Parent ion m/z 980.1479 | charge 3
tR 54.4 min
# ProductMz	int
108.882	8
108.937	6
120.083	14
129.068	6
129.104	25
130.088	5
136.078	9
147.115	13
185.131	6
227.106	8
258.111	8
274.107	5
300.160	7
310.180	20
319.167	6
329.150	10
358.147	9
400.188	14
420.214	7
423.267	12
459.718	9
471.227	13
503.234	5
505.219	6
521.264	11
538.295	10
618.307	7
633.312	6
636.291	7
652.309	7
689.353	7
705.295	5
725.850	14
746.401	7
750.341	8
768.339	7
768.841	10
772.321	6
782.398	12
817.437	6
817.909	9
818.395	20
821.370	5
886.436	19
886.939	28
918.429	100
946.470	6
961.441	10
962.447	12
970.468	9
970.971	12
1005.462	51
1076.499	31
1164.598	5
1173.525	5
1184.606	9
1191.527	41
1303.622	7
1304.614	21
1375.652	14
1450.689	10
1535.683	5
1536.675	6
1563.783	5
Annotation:
- imm F, 120.083
- b2, 129.068
- y1-H2O, 129.104
- y1-NH3, 130.088
- y1, 147.115
- IA internal, 185.131
- PE internal, 227.106
- b3, 258.111
- DAS internal, 274.107
- ALD internal, 300.160
- y3, 319.167
- b4, 329.150
- PEM internal, 358.147
- b5, 400.188
- y4, 420.214
- y9²⁺, 459.718
- b6, 471.227
- y10²⁺, 503.234
- PEMF internal, 505.219
- y5, 521.264
- PEMFI internal, 618.307
- y6, 636.291
- b13²⁺, 652.309
- b8, 705.295
- b14²⁺, 725.850
- y7, 750.341
- b15²⁺, 782.398
- b16²⁺, 817.909
- y8, 821.370
- y9, 918.429
- b10, 946.470
- y10, 1005.462
- y11, 1076.499
- y12-H2O, 1173.525
- y12, 1191.527
- b13, 1303.622
- y13, 1304.614
- y14, 1375.652
- b14, 1450.689
- b15, 1563.783
Best match: GAEAAASM(+15.99)IKPEMFIALDASPANDTTGDK
Estimated probability: 98%
PTMs: oxidation on M8
Error: +16.4 ppm
Cleavages seen: 22 of 28
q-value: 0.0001
Measured neutral mass: 2937.422 Da

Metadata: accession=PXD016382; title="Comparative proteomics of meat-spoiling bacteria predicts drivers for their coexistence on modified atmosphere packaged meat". Experimental condition: material: bacterial cells; medium: meat simulation medium; time: exponential growth phase. Digestion of the proteins employed trypsin. The instrument was Q Exactive HF-X, and the fragmentation method was HCD.